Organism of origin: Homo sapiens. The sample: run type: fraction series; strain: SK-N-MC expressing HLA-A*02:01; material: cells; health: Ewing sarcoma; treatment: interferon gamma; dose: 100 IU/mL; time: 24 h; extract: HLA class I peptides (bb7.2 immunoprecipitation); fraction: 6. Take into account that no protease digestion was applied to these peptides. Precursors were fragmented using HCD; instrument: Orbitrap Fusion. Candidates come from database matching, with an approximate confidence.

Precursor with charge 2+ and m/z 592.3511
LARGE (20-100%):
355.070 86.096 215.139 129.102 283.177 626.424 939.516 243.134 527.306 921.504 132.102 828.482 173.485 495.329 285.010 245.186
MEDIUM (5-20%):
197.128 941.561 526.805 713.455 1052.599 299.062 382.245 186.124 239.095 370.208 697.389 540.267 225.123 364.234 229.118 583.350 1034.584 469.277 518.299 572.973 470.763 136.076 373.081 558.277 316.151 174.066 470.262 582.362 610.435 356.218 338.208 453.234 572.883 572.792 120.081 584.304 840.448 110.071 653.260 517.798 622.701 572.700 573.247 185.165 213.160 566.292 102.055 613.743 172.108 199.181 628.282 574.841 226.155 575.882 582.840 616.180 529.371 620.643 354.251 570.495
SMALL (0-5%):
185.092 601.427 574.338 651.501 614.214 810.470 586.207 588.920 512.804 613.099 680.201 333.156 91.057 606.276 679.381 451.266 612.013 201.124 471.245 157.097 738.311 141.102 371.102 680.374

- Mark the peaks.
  {"132.102": "y1", "245.186": "y2", "529.371": "y5", "626.424": "y6", "713.455": "y7", "828.482": "y8", "941.561": "y9", "243.134": "b2", "356.218": "b3", "471.245": "b4", "558.277": "b5", "840.448": "b8", "939.516": "b9", "470.262": "b9++", "1052.599": "b10", "526.805": "b10++", "810.470": "y8-H2O", "225.123": "b2-H2O", "338.208": "b3-H2O", "453.234": "b4-H2O", "540.267": "b5-H2O", "921.504": "b9-H2O", "1034.584": "b10-H2O", "517.798": "b10-H2O++", "102.055": "a1", "215.139": "a2", "583.350": "precursor-H2O++", "157.097": "internal SP-CO", "185.092": "internal SP", "185.165": "internal VL-CO", "186.124": "internal GK", "201.124": "internal LD-CO", "213.160": "internal VL", "229.118": "internal LD", "283.177": "internal PGK", "316.151": "internal LDS", "370.208": "internal SPGK", "382.245": "internal PGKV", "495.329": "internal PGKVL", "86.096": "imm L/I", "470.763": "b9++ 13C"}

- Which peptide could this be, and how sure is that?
  ELLDSPGKVLL (secure)

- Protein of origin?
  Bifunctional phosphoribosylaminoimidazole carboxylase/phosphoribosylaminoimidazole succinocarboxamide synthetase (PAICS, P22234), residues 23 to 33.

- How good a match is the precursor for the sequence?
  The m/z calculates to 592.3503, so the error is +1.4 ppm.